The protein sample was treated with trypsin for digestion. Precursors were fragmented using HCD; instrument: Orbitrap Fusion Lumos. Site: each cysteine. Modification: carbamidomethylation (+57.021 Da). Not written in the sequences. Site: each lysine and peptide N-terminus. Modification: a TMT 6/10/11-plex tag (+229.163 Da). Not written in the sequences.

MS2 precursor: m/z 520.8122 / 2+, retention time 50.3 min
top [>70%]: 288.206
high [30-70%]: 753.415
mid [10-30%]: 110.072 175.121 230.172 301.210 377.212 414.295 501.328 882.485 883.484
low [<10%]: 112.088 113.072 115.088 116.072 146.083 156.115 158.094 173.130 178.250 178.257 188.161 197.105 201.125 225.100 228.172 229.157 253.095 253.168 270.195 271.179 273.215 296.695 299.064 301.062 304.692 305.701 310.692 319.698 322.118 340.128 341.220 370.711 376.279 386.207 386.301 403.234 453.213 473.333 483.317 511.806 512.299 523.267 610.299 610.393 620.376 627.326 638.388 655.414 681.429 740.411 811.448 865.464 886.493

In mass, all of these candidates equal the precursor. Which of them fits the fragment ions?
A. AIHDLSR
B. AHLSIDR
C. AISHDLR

The answer is C.

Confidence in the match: 0.99
Identified fragments: immonium H = 110.072, immonium R-NH3 = 112.088, y1-NH3 = 158.094, int. IS-CO = 173.130, y1 = 175.121, int. SH-CO = 197.105, int. IS = 201.125, int. SH = 225.100, intact tag = 230.172, int. HD = 253.095, y2-H2O = 270.195, y2-NH3 = 271.179, a1 = 273.215, y2 = 288.206, b1 = 301.210, b4-H2O++ = 310.692, b4++ = 319.698, int. SHD-H2O = 322.118, int. SHD = 340.128, y6++ = 370.711, b5++ = 377.212, y3-NH3 = 386.207, a2 = 386.301, y3 = 403.234, b2 = 414.295, int. ISHD = 453.213, a3 = 473.333, b3-H2O = 483.317, b3 = 501.328, p-H2O++ = 511.806, p-NH3++ = 512.299, y4-NH3 = 523.267, y5-NH3 = 610.299, a4 = 610.393, b4-H2O = 620.376, y5 = 627.326, b4 = 638.388, y6 = 740.411, b5 = 753.415